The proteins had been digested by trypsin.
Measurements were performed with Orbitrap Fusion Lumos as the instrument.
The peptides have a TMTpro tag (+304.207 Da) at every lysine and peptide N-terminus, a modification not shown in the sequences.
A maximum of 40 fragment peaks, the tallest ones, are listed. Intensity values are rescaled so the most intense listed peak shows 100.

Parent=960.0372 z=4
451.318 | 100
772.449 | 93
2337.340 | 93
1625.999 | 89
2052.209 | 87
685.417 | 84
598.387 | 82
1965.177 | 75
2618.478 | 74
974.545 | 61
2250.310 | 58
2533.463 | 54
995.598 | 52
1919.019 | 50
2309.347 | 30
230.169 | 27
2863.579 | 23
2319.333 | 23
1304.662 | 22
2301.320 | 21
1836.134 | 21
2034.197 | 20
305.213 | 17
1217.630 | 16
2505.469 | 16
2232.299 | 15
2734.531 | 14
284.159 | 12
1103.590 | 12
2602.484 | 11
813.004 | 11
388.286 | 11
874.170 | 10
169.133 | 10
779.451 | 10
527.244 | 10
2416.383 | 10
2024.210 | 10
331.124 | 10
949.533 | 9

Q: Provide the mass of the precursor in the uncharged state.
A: 3836.120 Da. Working: subtract the proton mass 1.00728 from the m/z, then multiply by 4.

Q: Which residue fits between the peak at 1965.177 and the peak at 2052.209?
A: Subtraction gives 87.032, which matches the residue mass of serine (S) (87.032).

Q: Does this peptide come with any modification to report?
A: Modifications to report: none.

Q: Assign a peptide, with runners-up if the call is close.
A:
#1 EKEPTKPLESPTSPVSNETTSSFK - near certain, 98%

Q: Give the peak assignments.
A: 284.159 internal SPV, 305.213 intact tag, 331.124 internal SNE, 451.318 y1, 527.244 internal PVSNE, 598.387 y2, 685.417 y3, 772.449 y4, 874.170 b16^3, 974.545 y6, 995.598 b3, 1103.590 y7, 1217.630 y8, 1304.662 y9, 1625.999 b6, 1836.134 b8, 1965.177 b9, 2024.210 a10, 2034.197 b10-H2O, 2052.209 b10, 2232.299 b12-H2O, 2250.310 b12, 2309.347 a13, 2319.333 b13-H2O, 2337.340 b13, 2416.383 b14-H2O, 2505.469 a15, 2533.463 b15, 2602.484 b16-H2O, 2734.531 b17, 2863.579 b18

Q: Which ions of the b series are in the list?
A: b3, b6, b8, b9, b10, b12, b13, b15, b16, b17 and b18.

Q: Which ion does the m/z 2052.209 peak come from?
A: The peak at m/z 2052.209 comes from b10, that is, the first 10 residues (EKEPTKPLES), charge 1+.

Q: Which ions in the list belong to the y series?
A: y1, y2, y3, y4, y6, y7, y8 and y9.